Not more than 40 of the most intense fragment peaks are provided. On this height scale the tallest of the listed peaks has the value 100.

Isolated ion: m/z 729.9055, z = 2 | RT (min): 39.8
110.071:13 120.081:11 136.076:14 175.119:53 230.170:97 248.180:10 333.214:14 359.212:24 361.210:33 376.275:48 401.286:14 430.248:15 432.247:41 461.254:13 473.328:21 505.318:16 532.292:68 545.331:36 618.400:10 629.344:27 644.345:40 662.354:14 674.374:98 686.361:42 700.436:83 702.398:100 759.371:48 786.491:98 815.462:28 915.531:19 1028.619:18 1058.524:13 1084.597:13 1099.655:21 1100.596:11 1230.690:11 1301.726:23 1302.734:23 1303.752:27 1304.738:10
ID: (+229.16)-EAVDN(+0.98)GLELLR - 99%
Elemental formula: C60[13C]4H108N15[15N]O22
Explained intensity: 32%
Cleavages seen: 6 of 10
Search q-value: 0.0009
Precursor neutral mass: 1457.796 Da
Stretches of unproven order: V3-D4, G6-E8
Explained peaks:
110.071 13 unknown
120.081 11 unknown
136.076 14 unknown
175.119 53 y_1
230.170 97 intact tag
248.180 10 unknown
333.214 14 unknown
359.212 24 b_1
361.210 33 unknown
376.275 48 unknown
401.286 14 y_3
430.248 15 b_2
432.247 41 unknown
461.254 13 unknown
473.328 21 unknown
505.318 16 unknown
532.292 68 unknown
545.331 36 unknown
618.400 10 unknown
629.344 27 unknown
644.345 40 b_4
662.354 14 unknown
674.374 98 unknown
686.361 42 unknown
700.436 83 y_6
702.398 100 unknown
759.371 48 b_5
786.491 98 unknown
815.462 28 y_7
915.531 19 unknown
1028.619 18 unknown
1058.524 13 b_8
1084.597 13 unknown
1099.655 21 unknown
1100.596 11 y_10
1230.690 11 unknown
1301.726 23 unknown
1302.734 23 unknown
1303.752 27 unknown
1304.738 10 unknown

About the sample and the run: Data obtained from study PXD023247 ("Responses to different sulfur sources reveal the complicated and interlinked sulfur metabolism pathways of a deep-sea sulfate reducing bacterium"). The analysed material came from Oceanidesulfovibrio marinus. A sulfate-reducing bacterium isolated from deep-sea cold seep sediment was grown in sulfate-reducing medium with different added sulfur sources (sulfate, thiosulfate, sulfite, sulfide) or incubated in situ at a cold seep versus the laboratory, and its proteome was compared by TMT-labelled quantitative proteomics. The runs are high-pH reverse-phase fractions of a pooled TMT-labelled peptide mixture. Sample conditions: run type: fraction series; strain: CS1; material: cells. Proteolysis: trypsin. Peptides were fragmented with HCD and the spectra were recorded on Q Exactive Plus.